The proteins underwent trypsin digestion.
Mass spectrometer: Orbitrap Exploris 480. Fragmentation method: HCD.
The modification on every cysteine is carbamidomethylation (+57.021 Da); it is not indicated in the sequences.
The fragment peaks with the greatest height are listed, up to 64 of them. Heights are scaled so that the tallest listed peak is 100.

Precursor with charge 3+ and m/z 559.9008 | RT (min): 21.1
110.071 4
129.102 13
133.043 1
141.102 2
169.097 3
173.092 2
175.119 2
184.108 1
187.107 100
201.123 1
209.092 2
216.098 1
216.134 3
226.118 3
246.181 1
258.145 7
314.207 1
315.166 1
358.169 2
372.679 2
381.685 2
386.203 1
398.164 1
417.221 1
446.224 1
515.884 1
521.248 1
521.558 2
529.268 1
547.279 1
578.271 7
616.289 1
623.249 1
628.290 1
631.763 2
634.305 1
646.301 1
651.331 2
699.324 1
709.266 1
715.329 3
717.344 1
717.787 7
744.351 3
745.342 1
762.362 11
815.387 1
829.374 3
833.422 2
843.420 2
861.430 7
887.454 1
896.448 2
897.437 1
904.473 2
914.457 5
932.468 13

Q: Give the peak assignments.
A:
mz,ion
175.119,y(1)
521.248,y(4)
578.271,y(5)
715.329,y(6)
358.169,y(6)++
829.374,y(7)
631.763,y(10)++
717.787,y(12)++
521.558,y(13)+++
623.249,y(10)-NH3++
709.266,y(12)-NH3++
226.118,b(2)-H2O
398.164,b(4)-H2O
216.134,a(2)
110.071,immonium H
133.043,immonium C(cam)

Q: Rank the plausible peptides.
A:
1) DKGDCCINHGSVCR	0.99